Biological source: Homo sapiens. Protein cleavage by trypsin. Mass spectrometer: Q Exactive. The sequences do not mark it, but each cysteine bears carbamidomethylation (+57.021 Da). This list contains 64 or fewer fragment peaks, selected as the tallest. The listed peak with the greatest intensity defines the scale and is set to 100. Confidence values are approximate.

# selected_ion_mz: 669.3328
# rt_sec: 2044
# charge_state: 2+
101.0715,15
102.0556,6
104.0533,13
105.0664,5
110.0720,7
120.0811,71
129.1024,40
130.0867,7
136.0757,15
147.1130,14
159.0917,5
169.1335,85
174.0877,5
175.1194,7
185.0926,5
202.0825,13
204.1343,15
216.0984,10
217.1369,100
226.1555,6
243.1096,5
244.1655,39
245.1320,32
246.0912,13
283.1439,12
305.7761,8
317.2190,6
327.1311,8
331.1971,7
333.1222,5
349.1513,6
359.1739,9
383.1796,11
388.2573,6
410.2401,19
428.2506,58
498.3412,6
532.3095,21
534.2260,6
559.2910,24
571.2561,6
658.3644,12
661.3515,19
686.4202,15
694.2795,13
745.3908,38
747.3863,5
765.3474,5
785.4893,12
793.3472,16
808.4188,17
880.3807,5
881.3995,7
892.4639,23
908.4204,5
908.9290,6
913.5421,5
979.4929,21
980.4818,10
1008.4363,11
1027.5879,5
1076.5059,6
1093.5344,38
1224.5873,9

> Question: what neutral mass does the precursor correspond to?
It is 1336.651 Da, since (m/z − 1.00728) × 2 gives that value.

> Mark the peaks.
147.1130 -> y1; 244.1655 -> y2; 331.1971 -> y3; 428.2506 -> y4; 559.2910 -> y5; 658.3644 -> y6; 745.3908 -> y7; 892.4639 -> y8; 979.4929 -> y9; 1093.5344 -> y10; 245.1320 -> b2; 359.1739 -> b3; 129.1024 -> y1-18; 130.0867 -> y1-17; 226.1555 -> y2-18; 410.2401 -> y4-18; 217.1369 -> a2; 174.0877 -> int(NS-28); 185.0926 -> int(PS); 202.0825 -> int(NS); 246.0912 -> int(MN); 333.1222 -> int(MNS); 349.1513 -> int(NSF); 104.0533 -> imm(M); 120.0811 -> imm(F)

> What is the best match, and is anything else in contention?
IMNSFSVMPSPK [99%]

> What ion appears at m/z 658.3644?
Ion: y6. m/z: 658.3644. Corresponds to the last 6 residues (VMPSPK), charge 1+.

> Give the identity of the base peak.
m/z 217.1369 corresponds to a2, i.e. the first 2 residues (IM), charge 1+, minus CO.